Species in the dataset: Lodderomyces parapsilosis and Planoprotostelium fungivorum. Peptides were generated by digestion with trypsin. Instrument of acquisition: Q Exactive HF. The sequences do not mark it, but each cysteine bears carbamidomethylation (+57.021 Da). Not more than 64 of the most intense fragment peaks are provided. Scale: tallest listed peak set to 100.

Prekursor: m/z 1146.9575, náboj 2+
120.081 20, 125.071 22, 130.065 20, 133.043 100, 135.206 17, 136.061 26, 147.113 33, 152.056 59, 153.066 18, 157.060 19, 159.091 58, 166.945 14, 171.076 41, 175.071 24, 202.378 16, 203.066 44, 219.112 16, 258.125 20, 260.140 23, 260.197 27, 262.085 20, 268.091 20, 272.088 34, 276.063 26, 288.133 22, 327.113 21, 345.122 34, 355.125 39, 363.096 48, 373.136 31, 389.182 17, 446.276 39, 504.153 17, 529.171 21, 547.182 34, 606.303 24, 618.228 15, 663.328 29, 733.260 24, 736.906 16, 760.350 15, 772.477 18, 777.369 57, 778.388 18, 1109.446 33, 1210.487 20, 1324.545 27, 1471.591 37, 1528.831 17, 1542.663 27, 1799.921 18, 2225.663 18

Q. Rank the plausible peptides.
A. SDCTTWAFNTCGDNGCWLK
Conf.: confident, 99%

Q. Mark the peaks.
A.
120.081 → imm F
133.043 → imm C(cam)
147.113 → y1
159.091 → imm W
175.071 → a2
203.066 → b2
219.112 → internal AF
258.125 → internal WA
260.140 → internal TW-CO
260.197 → y2
262.085 → internal CT
276.063 → internal DC
288.133 → internal TW
363.096 → b3
389.182 → internal TTW
446.276 → y3
547.182 → b5-H2O
606.303 → y4
663.328 → y5
733.260 → b6-H2O
760.350 → y6-NH3
777.369 → y6
1109.446 → y9
1210.487 → y10
1324.545 → y11
1471.591 → y12

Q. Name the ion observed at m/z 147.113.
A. m/z 147.113 is due to y1, that is, the last residue (K), charge 1+.

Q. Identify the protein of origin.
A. MAP/microtubule affinity-regulating kinase 3-like (PROFUN_04510, A0A2P6NBF0, Planoprotostelium fungivorum), residues 1086 to 1104; number of other genes with the same peptide: 1.

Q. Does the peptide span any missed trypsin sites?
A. The peptide contains none.